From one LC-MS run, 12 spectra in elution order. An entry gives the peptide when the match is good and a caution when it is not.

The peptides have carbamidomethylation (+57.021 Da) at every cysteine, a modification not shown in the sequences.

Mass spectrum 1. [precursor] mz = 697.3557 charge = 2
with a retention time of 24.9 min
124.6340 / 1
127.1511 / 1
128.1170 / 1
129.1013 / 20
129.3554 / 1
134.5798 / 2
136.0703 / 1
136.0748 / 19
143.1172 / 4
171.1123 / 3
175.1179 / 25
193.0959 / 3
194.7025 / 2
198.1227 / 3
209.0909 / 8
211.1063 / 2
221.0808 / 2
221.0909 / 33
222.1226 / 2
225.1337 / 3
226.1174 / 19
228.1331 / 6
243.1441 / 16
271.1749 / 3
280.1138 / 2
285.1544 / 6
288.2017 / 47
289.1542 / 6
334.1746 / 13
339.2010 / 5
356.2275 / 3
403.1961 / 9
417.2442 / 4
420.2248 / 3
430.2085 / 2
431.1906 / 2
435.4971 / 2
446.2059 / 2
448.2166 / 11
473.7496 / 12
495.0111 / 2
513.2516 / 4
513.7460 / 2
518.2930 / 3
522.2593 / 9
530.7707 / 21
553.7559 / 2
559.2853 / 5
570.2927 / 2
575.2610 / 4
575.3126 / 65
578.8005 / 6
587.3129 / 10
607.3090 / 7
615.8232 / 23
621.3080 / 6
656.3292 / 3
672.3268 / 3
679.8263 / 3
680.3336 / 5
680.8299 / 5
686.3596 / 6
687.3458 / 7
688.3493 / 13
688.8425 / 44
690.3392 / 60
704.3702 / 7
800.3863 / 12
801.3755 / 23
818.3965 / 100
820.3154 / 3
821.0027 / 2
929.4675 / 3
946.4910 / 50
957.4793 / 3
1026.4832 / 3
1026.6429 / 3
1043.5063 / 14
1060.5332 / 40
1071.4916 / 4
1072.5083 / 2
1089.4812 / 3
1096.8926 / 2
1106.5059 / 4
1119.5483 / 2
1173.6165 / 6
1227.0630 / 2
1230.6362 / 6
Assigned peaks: 136.0748 is imm(Y); 143.1172 is internal GL-CO; 171.1123 is internal GL; 175.1179 is y_1+; 193.0959 is a_2+; 221.0909 is b_2+; 228.1331 is internal LN; 243.1441 is internal NK; 271.1749 is y_2-NH3+; 285.1544 is internal GLN; 288.2017 is y_2+; 334.1746 is b_3+; 356.2275 is internal LNK; 417.2442 is y_3+; 420.2248 is a_4+; 430.2085 is b_4-H2O+; 431.1906 is b_4-NH3+; 448.2166 is b_4+; 473.7496 is y_8++; 518.2930 is y_4+; 522.2593 is y_9-NH3++; 530.7707 is y_9++; 553.7559 is b_10++; 559.2853 is b_5-NH3+; 575.3126 is y_5+; 578.8005 is y_10-NH3++; 587.3129 is y_10++; 607.3090 is y_11-NH3++; 615.8232 is y_11++; 672.3268 is y_6-H2O+; 686.3596 is b_6-H2O+; 687.3458 is b_6-NH3+; 688.3493 is precursor-H2O++; 688.8425 is precursor-NH3++; 690.3392 is y_6+; 704.3702 is b_6+; 800.3863 is y_7-H2O+; 818.3965 is y_7+; 929.4675 is y_8-NH3+; 946.4910 is y_8+; 1043.5063 is y_9-NH3+; 1060.5332 is y_9+; 1089.4812 is b_10-NH3+; 1106.5059 is b_10+; 1173.6165 is y_10+; 1230.6362 is y_11+
Best hit: YGLNKQDGTELR [0.99]
Calculated mass: 1392.6997 Da | Matched intensity: 80% | Neutral mass: 1392.697 Da

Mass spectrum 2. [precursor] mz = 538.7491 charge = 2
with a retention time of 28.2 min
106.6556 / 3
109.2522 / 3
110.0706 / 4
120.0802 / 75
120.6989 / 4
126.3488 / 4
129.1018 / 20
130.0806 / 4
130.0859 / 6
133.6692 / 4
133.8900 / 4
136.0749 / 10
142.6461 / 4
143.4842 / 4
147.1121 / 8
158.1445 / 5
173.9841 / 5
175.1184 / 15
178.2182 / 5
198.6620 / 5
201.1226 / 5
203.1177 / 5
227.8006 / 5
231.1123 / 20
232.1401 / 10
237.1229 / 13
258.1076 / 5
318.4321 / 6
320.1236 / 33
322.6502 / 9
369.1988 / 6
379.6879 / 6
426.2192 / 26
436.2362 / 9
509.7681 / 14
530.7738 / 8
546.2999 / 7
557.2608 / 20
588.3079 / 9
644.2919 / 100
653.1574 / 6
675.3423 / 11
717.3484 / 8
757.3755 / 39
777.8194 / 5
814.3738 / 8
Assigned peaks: 110.0706 is imm(H); 120.0802 is imm(F); 175.1184 is y_1+; 201.1226 is internal IS; 232.1401 is y_2+; 320.1236 is b_3+; 322.6502 is y_6++; 369.1988 is y_3+; 426.2192 is y_4+; 557.2608 is y_5+; 644.2919 is y_6+; 757.3755 is y_7+
Best hit: DGFISMGHGR [0.99]
Calculated mass: 1075.4869 Da | Matched intensity: 59% | Neutral mass: 1075.484 Da

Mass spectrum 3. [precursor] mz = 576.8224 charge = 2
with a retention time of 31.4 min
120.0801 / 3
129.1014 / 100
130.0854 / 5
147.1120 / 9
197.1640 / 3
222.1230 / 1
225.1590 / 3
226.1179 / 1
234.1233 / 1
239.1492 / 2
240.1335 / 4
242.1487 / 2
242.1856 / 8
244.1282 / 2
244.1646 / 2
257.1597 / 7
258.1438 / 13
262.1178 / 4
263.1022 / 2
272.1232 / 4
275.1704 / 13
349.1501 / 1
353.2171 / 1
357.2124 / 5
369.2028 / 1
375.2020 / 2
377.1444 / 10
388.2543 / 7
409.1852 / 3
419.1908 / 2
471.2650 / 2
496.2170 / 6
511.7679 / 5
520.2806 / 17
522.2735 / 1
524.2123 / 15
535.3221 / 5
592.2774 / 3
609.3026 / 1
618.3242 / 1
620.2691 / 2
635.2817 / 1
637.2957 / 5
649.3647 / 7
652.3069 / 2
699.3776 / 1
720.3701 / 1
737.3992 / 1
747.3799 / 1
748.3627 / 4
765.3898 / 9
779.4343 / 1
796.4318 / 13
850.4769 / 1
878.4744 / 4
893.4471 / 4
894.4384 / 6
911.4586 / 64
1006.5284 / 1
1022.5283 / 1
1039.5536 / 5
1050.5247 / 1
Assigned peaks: 120.0801 is imm(F); 129.1014 is y_1-H2O+; 130.0854 is y_1-NH3+; 147.1120 is y_1+; 225.1590 is b_2-NH3+; 234.1233 is internal FN-CO; 242.1487 is internal IQ; 242.1856 is b_2+; 244.1282 is b_4-NH3++; 257.1597 is y_2-H2O+; 258.1438 is y_2-NH3+; 262.1178 is internal FN; 263.1022 is internal DF; 275.1704 is y_2+; 357.2124 is b_3+; 375.2020 is internal NFI; 377.1444 is internal DFN; 388.2543 is y_3+; 409.1852 is internal FNF; 511.7679 is y_8-NH3++; 520.2806 is y_8++; 524.2123 is internal DFNF; 535.3221 is y_4+; 618.3242 is b_5+; 649.3647 is y_5+; 737.3992 is a_6+; 747.3799 is b_6-H2O+; 748.3627 is b_6-NH3+; 765.3898 is b_6+; 796.4318 is y_6+; 850.4769 is a_7+; 878.4744 is b_7+; 893.4471 is y_7-H2O+; 894.4384 is y_7-NH3+; 911.4586 is y_7+; 1006.5284 is b_8+; 1022.5283 is y_8-NH3+; 1039.5536 is y_8+
Best hit: LKDFNFIQK [0.99]
Calculated mass: 1151.6339 Da | Matched intensity: 88% | Neutral mass: 1151.630 Da

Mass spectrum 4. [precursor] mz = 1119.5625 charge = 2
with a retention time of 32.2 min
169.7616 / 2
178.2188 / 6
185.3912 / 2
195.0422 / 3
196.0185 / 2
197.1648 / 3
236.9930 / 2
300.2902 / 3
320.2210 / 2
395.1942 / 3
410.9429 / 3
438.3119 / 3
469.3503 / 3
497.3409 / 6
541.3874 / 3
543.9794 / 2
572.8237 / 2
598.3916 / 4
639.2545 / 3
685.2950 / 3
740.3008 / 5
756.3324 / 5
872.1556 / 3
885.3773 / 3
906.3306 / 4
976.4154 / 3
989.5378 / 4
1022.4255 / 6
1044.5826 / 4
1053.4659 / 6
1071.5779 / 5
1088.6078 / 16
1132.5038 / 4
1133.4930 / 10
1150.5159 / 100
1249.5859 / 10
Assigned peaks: 395.1942 is internal PPAE; 469.3503 is a_5+; 497.3409 is b_5+; 598.3916 is b_6+; 685.2950 is y_5+; 756.3324 is y_6+; 885.3773 is y_7+; 989.5378 is b_9+; 1053.4659 is y_9+; 1071.5779 is b_10-NH3+; 1088.6078 is b_10+; 1132.5038 is y_10-H2O+; 1133.4930 is y_10-NH3+; 1150.5159 is y_10+; 1249.5859 is y_11+
Best hit: KIAALTNNYVPPAEACNTYK [0.90]
Calculated mass: 2237.1151 Da | Matched intensity: 74% | Neutral mass: 2237.110 Da

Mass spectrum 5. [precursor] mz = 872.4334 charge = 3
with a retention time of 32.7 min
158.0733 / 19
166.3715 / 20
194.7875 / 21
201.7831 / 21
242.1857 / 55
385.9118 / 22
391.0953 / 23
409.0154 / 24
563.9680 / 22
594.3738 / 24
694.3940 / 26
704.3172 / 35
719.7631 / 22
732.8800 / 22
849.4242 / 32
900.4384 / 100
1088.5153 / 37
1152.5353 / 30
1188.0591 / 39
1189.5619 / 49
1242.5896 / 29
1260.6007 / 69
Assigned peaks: 242.1857 is b_2+; 704.3172 is y_7+; 849.4242 is b_16-H2O++; 900.4384 is y_9+; 1088.5153 is y_11+; 1189.5619 is y_12+; 1242.5896 is y_13-H2O+; 1260.6007 is y_13+
Best hit: LKASDIEYINAHATSTPVGDANEAK [0.90]
Calculated mass: 2614.2875 Da | Matched intensity: 55% | Neutral mass: 2614.278 Da

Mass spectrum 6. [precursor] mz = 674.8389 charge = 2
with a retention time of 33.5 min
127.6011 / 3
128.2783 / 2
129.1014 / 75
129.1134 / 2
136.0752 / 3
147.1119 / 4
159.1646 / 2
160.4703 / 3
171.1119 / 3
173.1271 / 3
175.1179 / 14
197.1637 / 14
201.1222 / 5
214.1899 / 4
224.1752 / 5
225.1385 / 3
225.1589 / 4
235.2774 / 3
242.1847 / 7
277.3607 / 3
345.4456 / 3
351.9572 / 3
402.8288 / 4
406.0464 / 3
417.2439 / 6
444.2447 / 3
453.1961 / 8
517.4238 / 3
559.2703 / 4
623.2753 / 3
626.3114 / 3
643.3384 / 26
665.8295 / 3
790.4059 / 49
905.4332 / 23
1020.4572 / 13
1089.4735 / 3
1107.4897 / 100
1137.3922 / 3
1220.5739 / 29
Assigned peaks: 129.1134 is imm(R); 173.1271 is internal IS-CO; 175.1179 is y_1+; 201.1222 is internal IS; 214.1899 is a_2+; 224.1752 is b_2-H2O+; 225.1589 is b_2-NH3+; 242.1847 is b_2+; 417.2439 is y_3+; 444.2447 is b_4+; 559.2703 is b_5+; 626.3114 is y_5-NH3+; 643.3384 is y_5+; 665.8295 is precursor-H2O++; 790.4059 is y_6+; 905.4332 is y_7+; 1020.4572 is y_8+; 1089.4735 is y_9-H2O+; 1107.4897 is y_9+; 1220.5739 is y_10+
Best hit: KISDDFPELER [0.99]
Calculated mass: 1347.6670 Da | Matched intensity: 68% | Neutral mass: 1347.663 Da

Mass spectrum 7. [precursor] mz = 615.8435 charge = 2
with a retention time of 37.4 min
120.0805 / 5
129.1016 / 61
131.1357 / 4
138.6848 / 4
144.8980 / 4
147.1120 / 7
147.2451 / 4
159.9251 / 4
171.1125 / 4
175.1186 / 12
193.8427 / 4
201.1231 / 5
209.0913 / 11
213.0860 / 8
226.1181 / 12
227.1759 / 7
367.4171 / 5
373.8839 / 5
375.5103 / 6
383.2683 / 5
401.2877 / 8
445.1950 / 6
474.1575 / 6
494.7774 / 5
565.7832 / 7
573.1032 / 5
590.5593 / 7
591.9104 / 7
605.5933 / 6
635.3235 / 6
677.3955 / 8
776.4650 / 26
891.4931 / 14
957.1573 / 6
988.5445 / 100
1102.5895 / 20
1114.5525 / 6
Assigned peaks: 120.0805 is imm(F); 175.1186 is y_1+; 213.0860 is internal PD; 226.1181 is b_2-NH3+; 227.1759 is internal LI; 401.2877 is y_3+; 494.7774 is y_8++; 677.3955 is y_5+; 776.4650 is y_6+; 891.4931 is y_7+; 988.5445 is y_8+; 1102.5895 is y_9+
Best hit: KNPDVFELIR [0.99]
Calculated mass: 1229.6768 Da | Matched intensity: 53% | Neutral mass: 1229.672 Da

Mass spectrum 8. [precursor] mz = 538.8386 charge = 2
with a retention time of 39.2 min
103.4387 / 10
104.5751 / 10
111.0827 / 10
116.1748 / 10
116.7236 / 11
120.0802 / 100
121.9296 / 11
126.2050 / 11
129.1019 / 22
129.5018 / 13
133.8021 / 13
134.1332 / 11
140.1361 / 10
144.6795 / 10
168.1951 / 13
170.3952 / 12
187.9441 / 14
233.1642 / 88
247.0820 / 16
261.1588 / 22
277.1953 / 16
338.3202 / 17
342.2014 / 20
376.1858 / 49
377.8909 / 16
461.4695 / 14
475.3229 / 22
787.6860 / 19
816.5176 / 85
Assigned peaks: 120.0802 is imm(F); 129.1019 is y_1-H2O+; 233.1642 is a_2+; 261.1588 is b_2+; 342.2014 is internal LDL; 376.1858 is b_3+; 475.3229 is y_4+; 816.5176 is y_7+
Best hit: FLDLLLSKK [0.85]
Calculated mass: 1075.6641 Da | Matched intensity: 60% | Neutral mass: 1075.663 Da

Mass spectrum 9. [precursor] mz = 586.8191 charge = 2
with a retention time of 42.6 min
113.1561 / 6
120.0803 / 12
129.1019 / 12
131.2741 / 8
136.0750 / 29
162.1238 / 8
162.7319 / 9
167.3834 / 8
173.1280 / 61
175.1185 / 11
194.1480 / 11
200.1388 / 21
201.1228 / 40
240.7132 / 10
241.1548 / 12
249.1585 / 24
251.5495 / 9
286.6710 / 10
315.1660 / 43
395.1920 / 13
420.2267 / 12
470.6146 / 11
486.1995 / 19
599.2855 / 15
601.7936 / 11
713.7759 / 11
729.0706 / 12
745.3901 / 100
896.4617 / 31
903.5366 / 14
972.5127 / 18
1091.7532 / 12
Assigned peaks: 129.1019 is y_1-H2O+; 173.1280 is a_2+; 201.1228 is b_2+; 315.1660 is b_3+; 420.2267 is y_3+; 486.1995 is internal PDLC; 599.2855 is internal PDLCI; 745.3901 is y_6+; 972.5127 is y_8+
Best hit: SLNIPDLCIK [0.90]
Calculated mass: 1171.6271 Da | Matched intensity: 51% | Neutral mass: 1171.624 Da

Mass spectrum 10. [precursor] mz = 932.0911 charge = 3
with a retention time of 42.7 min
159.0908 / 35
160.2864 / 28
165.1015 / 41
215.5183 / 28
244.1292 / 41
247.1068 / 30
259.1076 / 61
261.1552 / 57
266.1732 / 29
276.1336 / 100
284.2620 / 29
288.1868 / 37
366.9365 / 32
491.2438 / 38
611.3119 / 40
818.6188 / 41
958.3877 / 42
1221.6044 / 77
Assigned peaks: 159.0908 is imm(W); 244.1292 is y_2-NH3+; 259.1076 is b_2-NH3+; 261.1552 is y_2+; 276.1336 is b_2+; 491.2438 is y_4+; 611.3119 is y_10++; 1221.6044 is y_10+
Best hit: FQM[Oxidation]YSSDWIDGLNPNKDIYTENK [0.60]
Neutral mass: 2793.251 Da

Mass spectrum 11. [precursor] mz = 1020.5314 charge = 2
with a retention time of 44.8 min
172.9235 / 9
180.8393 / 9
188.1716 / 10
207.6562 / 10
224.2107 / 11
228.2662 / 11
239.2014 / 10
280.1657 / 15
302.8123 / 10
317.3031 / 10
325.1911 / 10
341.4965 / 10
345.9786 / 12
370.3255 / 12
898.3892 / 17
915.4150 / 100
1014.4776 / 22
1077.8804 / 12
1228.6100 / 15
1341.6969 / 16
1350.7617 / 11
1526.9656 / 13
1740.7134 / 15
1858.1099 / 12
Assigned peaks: 898.3892 is y_8-NH3+; 915.4150 is y_8+; 1014.4776 is y_9+; 1228.6100 is y_11+; 1341.6969 is y_12+
Best hit: SSNPVTLLTIVPNNDQAEK [0.60]
Neutral mass: 2039.048 Da

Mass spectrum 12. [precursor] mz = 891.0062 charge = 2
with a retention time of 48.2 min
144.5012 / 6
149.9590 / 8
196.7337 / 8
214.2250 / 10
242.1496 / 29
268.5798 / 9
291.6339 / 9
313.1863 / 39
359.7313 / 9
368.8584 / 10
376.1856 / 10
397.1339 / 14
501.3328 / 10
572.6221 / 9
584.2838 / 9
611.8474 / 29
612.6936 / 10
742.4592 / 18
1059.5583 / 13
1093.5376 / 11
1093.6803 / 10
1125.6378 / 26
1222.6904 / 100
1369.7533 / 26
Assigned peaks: 242.1496 is b_2+; 313.1863 is b_3+; 611.8474 is y_11++; 742.4592 is y_6+; 1125.6378 is y_10+; 1222.6904 is y_11+; 1369.7533 is y_12+
Best hit: IQAVFPPGTQPPFIIR [0.90]
Calculated mass: 1780.0036 Da | Matched intensity: 62% | Neutral mass: 1779.998 Da

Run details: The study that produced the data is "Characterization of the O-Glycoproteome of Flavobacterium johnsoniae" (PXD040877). The sample analysed here came from Flavobacterium johnsoniae UW101. Recorded for this sample: strain: UW101; extract: SDS-PAGE gel bands, trypsin digest. Peptides were generated by digestion with trypsin. The experiment used Orbitrap Fusion Lumos as its mass spectrometer.